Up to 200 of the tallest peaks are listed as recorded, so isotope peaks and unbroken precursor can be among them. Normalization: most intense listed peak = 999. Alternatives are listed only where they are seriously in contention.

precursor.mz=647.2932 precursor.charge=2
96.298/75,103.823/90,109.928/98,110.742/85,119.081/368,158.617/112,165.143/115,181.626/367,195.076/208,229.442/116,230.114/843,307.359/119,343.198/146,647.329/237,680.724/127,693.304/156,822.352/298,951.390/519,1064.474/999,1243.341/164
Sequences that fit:
1. TQLEESSEENK (prob. 0.90)
Mods: none | Theoretical neutral mass: 1292.5732 Da | Error: -1.0 ppm | Matched intensity: 56% | Backbone bonds with an ion: 4 of 10 | Observed mass: 1292.572 Da
Fragment ions: 230.114: b2+, 343.198: b3+, 693.304: y6+, 822.352: y7+, 951.390: y8+, 1064.474: y9+

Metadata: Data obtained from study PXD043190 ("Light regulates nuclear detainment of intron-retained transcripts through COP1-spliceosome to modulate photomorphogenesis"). Sample origin: Arabidopsis thaliana. Conditions of this sample: genotype: DCS2 overexpression (YFP tag); treatment: immunoprecipitation bait DCS2 (YFP tag). Protein digestion was performed with trypsin. The peptide ions were fragmented by HCD; the mass spectrometer was Orbitrap Fusion.